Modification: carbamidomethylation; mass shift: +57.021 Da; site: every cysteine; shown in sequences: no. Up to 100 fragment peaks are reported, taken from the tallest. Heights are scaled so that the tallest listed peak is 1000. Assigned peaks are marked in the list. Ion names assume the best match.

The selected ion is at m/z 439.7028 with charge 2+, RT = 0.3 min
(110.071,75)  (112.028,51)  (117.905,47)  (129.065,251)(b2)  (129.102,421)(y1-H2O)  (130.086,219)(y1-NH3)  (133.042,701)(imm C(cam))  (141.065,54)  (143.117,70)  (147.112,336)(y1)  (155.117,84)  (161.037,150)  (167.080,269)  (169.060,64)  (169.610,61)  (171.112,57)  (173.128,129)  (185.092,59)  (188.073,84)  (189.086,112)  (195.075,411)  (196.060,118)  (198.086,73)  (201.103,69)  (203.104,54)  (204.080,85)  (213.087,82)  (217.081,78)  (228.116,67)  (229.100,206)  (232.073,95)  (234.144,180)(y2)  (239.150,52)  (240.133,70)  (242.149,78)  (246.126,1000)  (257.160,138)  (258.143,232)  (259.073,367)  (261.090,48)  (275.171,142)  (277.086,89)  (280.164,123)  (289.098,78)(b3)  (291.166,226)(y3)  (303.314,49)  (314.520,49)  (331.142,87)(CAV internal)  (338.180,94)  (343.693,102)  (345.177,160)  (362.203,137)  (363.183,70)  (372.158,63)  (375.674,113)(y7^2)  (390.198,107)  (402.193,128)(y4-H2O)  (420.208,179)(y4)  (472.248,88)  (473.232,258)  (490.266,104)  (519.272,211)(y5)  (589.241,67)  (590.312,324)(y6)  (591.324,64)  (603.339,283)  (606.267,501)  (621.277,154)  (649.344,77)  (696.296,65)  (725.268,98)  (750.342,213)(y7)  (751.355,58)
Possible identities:
1. GACAVEGSK, probability 99%
Error: -6.0 ppm
Matched intensity: 32%
Bond coverage: 7 of 8
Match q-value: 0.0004
Protein: Helicase-like transcription factor (HLTF, Q14527)
Protein's organism: Homo sapiens
Neutral mass: 877.391 Da

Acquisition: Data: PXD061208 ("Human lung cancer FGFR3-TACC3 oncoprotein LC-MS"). The sample material stems from Homo sapiens. Sample conditions: strain: A549; material: cell lysate immunoprecipitate; extract: anti-FLAG immunoprecipitation. The proteins underwent trypsin digestion. Spectra were acquired by HCD fragmentation; the instrument was Orbitrap Exploris 480.